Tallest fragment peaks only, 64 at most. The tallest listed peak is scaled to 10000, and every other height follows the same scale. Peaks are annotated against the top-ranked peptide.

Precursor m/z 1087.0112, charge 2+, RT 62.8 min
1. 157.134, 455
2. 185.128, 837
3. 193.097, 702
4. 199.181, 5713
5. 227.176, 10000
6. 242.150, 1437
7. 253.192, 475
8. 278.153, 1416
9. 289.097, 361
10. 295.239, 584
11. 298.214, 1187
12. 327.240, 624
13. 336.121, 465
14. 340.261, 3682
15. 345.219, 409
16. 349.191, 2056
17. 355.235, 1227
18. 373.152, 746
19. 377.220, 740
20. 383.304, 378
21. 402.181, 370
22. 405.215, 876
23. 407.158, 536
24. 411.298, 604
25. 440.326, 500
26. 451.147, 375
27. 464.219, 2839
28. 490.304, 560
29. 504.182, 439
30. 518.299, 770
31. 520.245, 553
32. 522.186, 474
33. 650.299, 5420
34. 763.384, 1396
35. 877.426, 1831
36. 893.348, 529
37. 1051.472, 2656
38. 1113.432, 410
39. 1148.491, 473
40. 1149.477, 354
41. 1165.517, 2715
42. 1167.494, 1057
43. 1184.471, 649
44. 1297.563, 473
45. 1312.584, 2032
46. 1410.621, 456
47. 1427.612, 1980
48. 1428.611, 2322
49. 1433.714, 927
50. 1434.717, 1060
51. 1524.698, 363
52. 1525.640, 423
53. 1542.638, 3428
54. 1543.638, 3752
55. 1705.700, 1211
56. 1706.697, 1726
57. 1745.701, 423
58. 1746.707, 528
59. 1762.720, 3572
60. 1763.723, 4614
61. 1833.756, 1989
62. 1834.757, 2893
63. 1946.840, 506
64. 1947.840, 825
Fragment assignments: 227.18 = b2; 199.18 = a2; 650.30 = y5; 1763.72 = y14 13C; 1543.64 = y12 13C; 340.26 = b3; 1762.72 = y14; 1542.64 = y12; 1834.76 = y15 13C; 464.22 = y4; 1165.52 = y9; 1051.47 = y8; 1428.61 = y11 13C; 349.19 = y3; 1312.58 = y10; 1833.76 = y15; 1427.61 = y11; 877.43 = y7; 1706.70 = y13 13C; 242.15 = LAG internal; 278.15 = y2; 763.38 = y6; 355.24 = LLAG internal; 1705.70 = y13; 298.21 = LLA internal; 405.22 = LAGY internal; 185.13 = LA internal; 1947.84 = y16 13C; 373.15 = WDA internal; 411.30 = b4; 407.16 = AGYD internal; 1746.71 = y14-NH3 13C; 1946.84 = y16; 1148.49 = y9-NH3; 336.12 = GYD internal; 157.13 = LA-CO internal; 1745.70 = y14-NH3; 383.30 = a4; 451.15 = GYDD internal; 402.18 = C(+71.04)NI internal; 289.10 = NC(+71.04) internal
Best hit: LLLAGYDDFNC(+71.04)NIWDAMK, 0.90
Mods: propionamide on C11
Elemental formula: C98H145N23O29S2
Precursor mass error: +2.7 ppm
Source protein: Guanine nucleotide-binding protein G(I)/G(S)/G(T) subunit beta-2 (GNB2, P62879)
Residues: 284-301

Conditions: Source organism: Homo sapiens. Flag immunoprecipitation-mass spectrometry was used to find proteins that interact with CDK4, seeking deubiquitinases that control CDK4 stability. HEK-293T cells were transfected with Flag-tagged CDK4 or an empty Flag vector and the anti-Flag pull-downs were compared. Recorded for this sample: strain: HEK-293T; material: cells; genotype: Flag-CDK4 overexpression; treatment: anti-Flag immunoprecipitation; time: 48 h after transfection; extract: Flag M2-agarose pull-down, SDS-PAGE. Digestion was done with trypsin. Measured on Orbitrap Fusion Lumos (HCD).